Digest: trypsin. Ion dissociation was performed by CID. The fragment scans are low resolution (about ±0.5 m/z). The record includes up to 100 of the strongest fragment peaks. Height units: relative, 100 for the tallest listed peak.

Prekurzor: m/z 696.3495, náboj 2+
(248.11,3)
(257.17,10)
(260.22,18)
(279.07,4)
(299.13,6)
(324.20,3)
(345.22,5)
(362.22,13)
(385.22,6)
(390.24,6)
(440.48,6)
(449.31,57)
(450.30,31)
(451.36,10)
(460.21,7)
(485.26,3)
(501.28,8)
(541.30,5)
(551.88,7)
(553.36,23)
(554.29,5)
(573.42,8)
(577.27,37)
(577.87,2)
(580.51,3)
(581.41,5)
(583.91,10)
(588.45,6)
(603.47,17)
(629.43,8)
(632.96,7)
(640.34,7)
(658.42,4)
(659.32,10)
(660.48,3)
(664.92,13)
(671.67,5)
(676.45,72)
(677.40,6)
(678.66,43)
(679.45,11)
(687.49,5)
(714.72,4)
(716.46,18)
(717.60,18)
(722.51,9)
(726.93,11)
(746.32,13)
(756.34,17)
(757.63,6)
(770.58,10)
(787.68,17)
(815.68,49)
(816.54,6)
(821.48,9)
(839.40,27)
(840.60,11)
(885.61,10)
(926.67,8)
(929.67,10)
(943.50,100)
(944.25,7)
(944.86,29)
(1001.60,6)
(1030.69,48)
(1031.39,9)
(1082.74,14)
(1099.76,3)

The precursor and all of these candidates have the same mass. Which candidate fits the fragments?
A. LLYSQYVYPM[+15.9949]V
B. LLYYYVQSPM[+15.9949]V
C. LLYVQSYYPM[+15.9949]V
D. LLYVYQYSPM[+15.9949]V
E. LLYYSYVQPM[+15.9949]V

B - LLYYYVQSPM[+15.9949]V.

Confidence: very high
Peak assignments:
m/z 943.50: b7
m/z 676.45: y6
m/z 449.31: y4
m/z 815.68: b6
m/z 1030.69: b8
m/z 577.27: y5
m/z 839.40: y7
m/z 553.36: b4
m/z 716.46: b5
m/z 362.22: y3 or a3
m/z 840.60: y7 M+1
m/z 659.32: y6-NH3
m/z 821.48: y7-H2O
m/z 926.67: b7-NH3
m/z 816.54: b6 M+1
m/z 390.24: b3
m/z 677.40: y6 M+1
m/z 554.29: b4 M+1
m/z 687.49: precursor-H2O++
m/z 658.42: y6-H2O
m/z 660.48: y6-NH3 M+1